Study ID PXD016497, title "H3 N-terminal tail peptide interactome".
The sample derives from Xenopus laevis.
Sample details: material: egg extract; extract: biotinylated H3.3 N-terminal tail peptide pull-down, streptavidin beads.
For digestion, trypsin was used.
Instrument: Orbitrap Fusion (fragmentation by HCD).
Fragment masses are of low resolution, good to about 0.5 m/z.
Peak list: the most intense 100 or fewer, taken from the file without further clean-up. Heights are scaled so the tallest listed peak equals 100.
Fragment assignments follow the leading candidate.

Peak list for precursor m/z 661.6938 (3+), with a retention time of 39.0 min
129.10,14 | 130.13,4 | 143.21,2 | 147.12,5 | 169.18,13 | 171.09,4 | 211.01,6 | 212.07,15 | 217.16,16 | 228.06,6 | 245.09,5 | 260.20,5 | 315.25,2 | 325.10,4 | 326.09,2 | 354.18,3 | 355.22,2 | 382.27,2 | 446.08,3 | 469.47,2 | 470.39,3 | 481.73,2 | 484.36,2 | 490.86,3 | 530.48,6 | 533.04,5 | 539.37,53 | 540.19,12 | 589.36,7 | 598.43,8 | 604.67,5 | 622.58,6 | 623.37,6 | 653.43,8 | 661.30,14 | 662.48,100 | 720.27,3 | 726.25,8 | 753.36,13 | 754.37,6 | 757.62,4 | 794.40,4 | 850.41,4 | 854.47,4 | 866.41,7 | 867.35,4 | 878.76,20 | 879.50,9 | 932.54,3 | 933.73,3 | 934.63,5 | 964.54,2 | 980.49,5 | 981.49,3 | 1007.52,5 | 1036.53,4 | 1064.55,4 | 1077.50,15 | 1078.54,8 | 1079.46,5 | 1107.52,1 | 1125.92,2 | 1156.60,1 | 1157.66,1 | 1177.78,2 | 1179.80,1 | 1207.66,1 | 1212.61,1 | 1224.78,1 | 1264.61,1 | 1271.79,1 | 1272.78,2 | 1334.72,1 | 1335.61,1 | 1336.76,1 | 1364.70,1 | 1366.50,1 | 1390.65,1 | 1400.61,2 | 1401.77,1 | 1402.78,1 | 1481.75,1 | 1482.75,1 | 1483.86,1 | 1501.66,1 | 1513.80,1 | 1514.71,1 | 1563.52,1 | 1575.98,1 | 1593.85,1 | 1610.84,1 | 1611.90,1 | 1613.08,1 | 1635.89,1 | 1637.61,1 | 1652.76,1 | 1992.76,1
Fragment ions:
* 147.12 = y1 +K
* 212.07 = y3^2 +FK
* 720.27 = y7
* 932.54 = y9 +LV
* 1156.60 = y11 +SH
* 1271.79 = y12 +D
* 1400.61 = y13 +E
* 1513.80 = y14 +L
* 757.62 = y14^2
* 850.41 = y17^2 +GGA
* 878.76 = y18^2 +G
* 228.06 = b2 +VQ
* 143.21 = b3^2 +G
* 470.39 = b6 +GGA
* 1334.72 = b14
* 129.10 = y1-H2O
* 211.01 = b2-NH3
* 382.27 = b5-NH3
* 623.37 = b13-H2O^2
* 1157.66 = y11 M+1
* 1335.61 = b14 M+1
* 1401.77 = y13 M+1
What it could be:
* VQGGGALEDSHLVAGVAFKK [99%]
Modified residues: none; Mass error: +0.5 ppm; Bonds covered: 11 of 19; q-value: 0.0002; Observed mass: 1982.060 Da; Stretches of unproven order: V1-Q2, G4-A6, S10-H11, L12-V13, G15-A17, F18-K19